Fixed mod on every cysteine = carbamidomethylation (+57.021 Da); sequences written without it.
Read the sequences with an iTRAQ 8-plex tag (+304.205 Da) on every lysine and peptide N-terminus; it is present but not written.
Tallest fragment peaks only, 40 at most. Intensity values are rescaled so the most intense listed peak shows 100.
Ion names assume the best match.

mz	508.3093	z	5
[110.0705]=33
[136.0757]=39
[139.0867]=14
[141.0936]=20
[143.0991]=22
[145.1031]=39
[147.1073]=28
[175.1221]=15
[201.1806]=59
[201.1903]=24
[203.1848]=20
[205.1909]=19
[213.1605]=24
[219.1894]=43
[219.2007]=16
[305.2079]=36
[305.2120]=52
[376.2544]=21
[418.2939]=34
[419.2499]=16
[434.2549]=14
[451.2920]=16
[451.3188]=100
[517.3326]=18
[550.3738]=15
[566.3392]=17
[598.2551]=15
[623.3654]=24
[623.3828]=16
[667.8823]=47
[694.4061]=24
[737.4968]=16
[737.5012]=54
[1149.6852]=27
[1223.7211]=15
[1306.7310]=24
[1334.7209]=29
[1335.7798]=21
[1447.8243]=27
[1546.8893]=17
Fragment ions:
451.3188  y1 +K
566.3392  y2 +D
623.3654  y3 +G
694.4061  y4 +A
737.5012  b1 +K
1149.6852  b5
667.8823  b7^2+ +GQ
1447.8243  b8 +L
1546.8893  b9 +V
305.2120  tag ion
Suggested sequence: KPAEDGQLVILAAGDK, probability 99%
Chemical formula: C92[13C]21H193N28[15N]3O33 | Precursor error: +4.3 ppm | Bonds covered: 9 of 15 | Source protein: Glyoxylate/succinic semialdehyde reductase (Ahy_A02g009788, A0A445EID0) | Precursor neutral mass: 2536.510 Da | Residues the ladder does not order: P2-D5, G6-Q7, I10-A12

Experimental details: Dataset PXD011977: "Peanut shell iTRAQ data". The sample derives from Arachis hypogaea. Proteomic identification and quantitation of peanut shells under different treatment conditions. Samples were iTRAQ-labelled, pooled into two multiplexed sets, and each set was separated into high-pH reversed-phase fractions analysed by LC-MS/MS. Sample conditions: run type: fraction series; material: shell; extract: high-pH reversed-phase peptide fraction; itraq channels: mixed treatment conditions. Protein digestion was performed with trypsin. Acquisition instrument: TripleTOF 5600.